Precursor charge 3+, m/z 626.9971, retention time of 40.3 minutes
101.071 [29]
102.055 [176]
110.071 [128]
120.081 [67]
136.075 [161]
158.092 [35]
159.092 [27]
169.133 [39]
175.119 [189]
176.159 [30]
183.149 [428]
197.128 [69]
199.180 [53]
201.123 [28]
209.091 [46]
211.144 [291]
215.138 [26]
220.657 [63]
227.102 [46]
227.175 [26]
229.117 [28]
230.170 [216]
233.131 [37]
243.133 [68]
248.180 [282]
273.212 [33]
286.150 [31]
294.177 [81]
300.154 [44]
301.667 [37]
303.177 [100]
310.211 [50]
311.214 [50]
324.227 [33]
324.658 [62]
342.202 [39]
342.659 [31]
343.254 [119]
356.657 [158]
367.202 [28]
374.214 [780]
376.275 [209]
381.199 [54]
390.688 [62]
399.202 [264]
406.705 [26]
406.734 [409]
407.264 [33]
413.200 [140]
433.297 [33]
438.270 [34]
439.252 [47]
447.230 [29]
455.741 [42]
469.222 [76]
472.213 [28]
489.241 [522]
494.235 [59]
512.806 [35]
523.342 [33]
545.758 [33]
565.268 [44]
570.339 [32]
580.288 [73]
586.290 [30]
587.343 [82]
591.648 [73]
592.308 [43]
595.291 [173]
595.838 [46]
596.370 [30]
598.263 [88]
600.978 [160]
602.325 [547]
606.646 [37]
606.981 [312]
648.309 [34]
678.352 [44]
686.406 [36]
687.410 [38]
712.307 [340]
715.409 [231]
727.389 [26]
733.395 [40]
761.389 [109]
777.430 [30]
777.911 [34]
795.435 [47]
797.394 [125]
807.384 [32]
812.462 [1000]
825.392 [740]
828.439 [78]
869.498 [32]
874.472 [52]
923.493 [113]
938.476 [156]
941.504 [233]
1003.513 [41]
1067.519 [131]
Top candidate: M[+15.9949]LAHENLIEPLLDAGAR
Probability correct: 0.70
Not ruled out: MLAH[+15.9949]ENLIEPLLDAGAR, 0.30
Measured neutral mass: 1877.969 Da
Ions assigned for the leading candidate: 102.055 imm. E | 110.071 imm. H | 158.092 y_1-NH3 | 175.119 y_1 | 183.149 int. PL-CO | 197.128 b_2-CH4SO | 199.180 int. LI-CO | 201.123 int. LD-CO | 209.091 int. EP-H2O | 211.144 int. PL | 215.138 int. IE-CO | 227.102 int. EP | 227.175 int. LI | 229.117 int. LD | 233.131 a_2 | 243.133 int. IE | 286.150 y_3-NH3 | 300.154 int. LDA | 301.667 y_6²⁺ | 303.177 y_3 | 324.227 int. PLL | 342.202 int. LLD | 356.657 b_6²⁺ | 374.214 y_4 | 406.734 y_8²⁺ | 413.200 b_7²⁺ | 439.252 int. PLLD | 469.222 b_4 | 472.213 y_5-NH3 | 489.241 y_5 | 494.235 int. HENL | 598.263 b_5 | 602.325 y_6 | 648.309 b_6-CH4SO | 712.307 b_6 | 715.409 y_7 | 761.389 b_7-CH4SO | 795.435 y_8-NH3 | 797.394 a_7 | 807.384 b_7-H2O | 812.462 y_8 | 825.392 b_7 | 874.472 b_8-CH4SO | 923.493 y_9-H2O | 938.476 b_8 | 941.504 y_9 | 1003.513 b_9-CH4SO | 1067.519 b_9

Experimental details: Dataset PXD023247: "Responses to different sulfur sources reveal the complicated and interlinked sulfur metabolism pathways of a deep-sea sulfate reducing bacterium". Sample: Oceanidesulfovibrio marinus. Sample details: run type: fraction series; strain: CS1; material: cells. Proteolysis was carried out with trypsin. Which instrument and fragmentation? Q Exactive Plus and HCD.